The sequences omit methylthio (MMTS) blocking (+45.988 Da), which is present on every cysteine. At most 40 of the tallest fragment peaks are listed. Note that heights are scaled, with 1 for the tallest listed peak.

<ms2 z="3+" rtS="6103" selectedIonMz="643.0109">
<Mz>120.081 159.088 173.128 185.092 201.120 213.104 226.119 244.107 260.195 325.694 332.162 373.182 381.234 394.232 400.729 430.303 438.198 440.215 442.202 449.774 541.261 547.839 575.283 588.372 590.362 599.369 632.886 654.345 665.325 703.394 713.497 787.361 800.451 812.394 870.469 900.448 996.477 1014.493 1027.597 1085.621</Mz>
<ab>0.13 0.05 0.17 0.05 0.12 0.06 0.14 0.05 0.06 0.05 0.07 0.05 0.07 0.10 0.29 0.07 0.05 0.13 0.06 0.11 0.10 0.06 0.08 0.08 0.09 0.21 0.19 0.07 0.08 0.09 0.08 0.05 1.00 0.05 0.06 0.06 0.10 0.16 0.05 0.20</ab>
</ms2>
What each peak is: 260.20 = y2+; 588.37 = y5+; 703.39 = y6+; 800.45 = y7+; 400.73 = y7++; 575.28 = b5+; 787.36 = b7+; 900.45 = b8+; 1014.49 = b9+; 185.09 = b2-H2O+; 332.16 = b3-H2O+; 996.48 = b9-H2O+; 226.12 = PQ internal; 438.20 = PQPD internal; 440.22 = PDLN internal; 541.26 = PDTQV internal; 654.35 = PDTQVL internal; 665.33 = PQPDLN internal; 120.08 = imm(F)
Rank 1: TTFPQPDLNIPDTQVLK (confidence 99%)
Mods: none; Chemical formula: C87H139N21O28; Calculated monoisotopic mass: 1926.0098 Da; Share of listed intensity explained: 59%; Measured neutral mass: 1926.011 Da; Order not fixed by the main ion series: T1-Q5, P6-D7, T13-V15, L16-K17

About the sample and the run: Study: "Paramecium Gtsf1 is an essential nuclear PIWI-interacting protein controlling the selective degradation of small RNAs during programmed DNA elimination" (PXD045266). This one is from Paramecium triaurelia. Sample conditions: strain: 51; material: whole cells; time: about 1.5 h before onset of autogamy; extract: anti-FLAG immunoprecipitation. The digestion used trypsin. Acquired on LTQ Orbitrap Elite.